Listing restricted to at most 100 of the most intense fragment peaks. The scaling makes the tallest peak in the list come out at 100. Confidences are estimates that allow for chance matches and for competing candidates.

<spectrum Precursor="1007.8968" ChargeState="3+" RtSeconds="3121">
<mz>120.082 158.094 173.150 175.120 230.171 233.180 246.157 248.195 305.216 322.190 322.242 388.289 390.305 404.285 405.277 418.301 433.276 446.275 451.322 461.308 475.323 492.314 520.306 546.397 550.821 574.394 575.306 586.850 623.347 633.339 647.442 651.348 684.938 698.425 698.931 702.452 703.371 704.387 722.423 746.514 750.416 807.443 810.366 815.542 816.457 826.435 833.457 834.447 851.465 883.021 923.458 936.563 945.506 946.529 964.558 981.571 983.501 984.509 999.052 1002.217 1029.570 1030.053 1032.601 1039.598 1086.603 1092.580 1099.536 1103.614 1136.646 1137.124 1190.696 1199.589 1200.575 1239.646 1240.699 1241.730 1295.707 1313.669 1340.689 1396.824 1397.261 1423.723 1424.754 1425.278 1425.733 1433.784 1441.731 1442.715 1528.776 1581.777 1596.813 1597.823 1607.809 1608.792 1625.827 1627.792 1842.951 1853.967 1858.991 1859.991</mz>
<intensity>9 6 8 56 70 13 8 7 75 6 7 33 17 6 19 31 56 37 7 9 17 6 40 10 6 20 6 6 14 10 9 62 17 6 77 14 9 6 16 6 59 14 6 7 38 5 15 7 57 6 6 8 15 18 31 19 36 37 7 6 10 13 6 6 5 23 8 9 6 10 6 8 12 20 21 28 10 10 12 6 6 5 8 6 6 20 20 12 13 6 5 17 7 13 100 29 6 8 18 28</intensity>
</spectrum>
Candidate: (+304.21)-QSMVTLK(+304.21)PSTTFFELQESIAR
Estimated confidence: almost certain, 99%
Modified residues: a TMTpro tag on the N-terminus and a TMTpro tag on K7 | Molecular formula: C123[13C]14H223N29[15N]4O40S | Precursor error: +6.1 ppm | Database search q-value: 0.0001 | Protein match: Deubiquitinating protein VCPIP1 (Vcpip1, Q8CDG3) | Position in protein: 785-805 | Measured neutral mass: 3020.669 Da | Residues the ladder does not order: Q16-E17, S18-I19
Marked peaks: y1 at 175.120, y2 at 246.157, y4 at 446.275, y6 at 703.371, y7 at 816.457, y8 at 945.506, y9 at 1092.580, y10 at 1239.646, y11 at 1340.689, y12 at 1441.731, y13 at 1528.776, y14 at 1625.827, y15++ at 1029.570, y17++ at 1136.646, b1 at 433.276, b2 at 520.306, b3 at 651.348, b4 at 750.416, b5 at 851.465, b6 at 964.558, b7++ at 698.931, b14++ at 1103.614, y1-NH3 at 158.094, y12-H2O at 1423.723, y14-H2O at 1607.809, y14-NH3 at 1608.792, b3-H2O at 633.339, b5-H2O at 833.457, b5-NH3 at 834.447, b6-H2O at 946.529, b11-H2O++ at 883.021, a1 at 405.277, a2 at 492.314, a3 at 623.347, a4 at 722.423, precursor-NH3+++ at 1002.217, int. LK(+304.21) at 546.397, int. TLK(+304.21) at 647.442, int. VTLK(+304.21) at 746.514, imm. F at 120.082, intact tag at 305.216

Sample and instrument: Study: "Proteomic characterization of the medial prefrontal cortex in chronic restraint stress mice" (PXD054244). The biological material was derived from Mus musculus. enzyme=trypsin. Instrument used: Orbitrap Fusion Lumos.